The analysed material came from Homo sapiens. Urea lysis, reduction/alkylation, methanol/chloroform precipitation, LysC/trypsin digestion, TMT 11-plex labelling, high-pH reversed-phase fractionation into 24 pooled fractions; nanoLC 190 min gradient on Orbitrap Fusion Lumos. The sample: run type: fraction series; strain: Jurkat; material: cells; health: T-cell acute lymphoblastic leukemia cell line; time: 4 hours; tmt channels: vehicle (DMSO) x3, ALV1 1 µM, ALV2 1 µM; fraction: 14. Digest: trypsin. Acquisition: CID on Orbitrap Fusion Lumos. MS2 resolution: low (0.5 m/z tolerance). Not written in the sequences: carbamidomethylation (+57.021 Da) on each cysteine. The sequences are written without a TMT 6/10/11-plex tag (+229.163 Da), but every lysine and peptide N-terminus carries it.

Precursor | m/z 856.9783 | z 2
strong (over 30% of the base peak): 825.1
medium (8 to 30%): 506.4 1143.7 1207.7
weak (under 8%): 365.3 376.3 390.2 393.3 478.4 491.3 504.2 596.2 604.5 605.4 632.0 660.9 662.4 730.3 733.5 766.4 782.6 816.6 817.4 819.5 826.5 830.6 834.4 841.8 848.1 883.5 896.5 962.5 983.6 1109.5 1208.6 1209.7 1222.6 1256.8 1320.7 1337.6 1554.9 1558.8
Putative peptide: YIPNISM[+15.9949]CLK
How sure: 90%
Lower-ranked matches: none
Formula: C71[13C]8H131N15[15N]2O20S2
Monoisotopic mass: 1711.9407 Da
Intensity explained: 22%
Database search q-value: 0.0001
Source protein: Condensin-2 complex subunit D3 (NCAPD3, P42695)
Organism: Homo sapiens
Order not fixed by the main ion series: P3-I5, S6-L9
Peak assignments: 365.3 is a1 | 376.3 is y1 | 393.3 is b1 | 478.4 is a2 | 506.4 is b2 | 604.5 is y8^2+ | 830.6 is b5 | 848.1 is parent-H2O^2+ | 1207.7 is y8 | 1208.6 is y8 iso1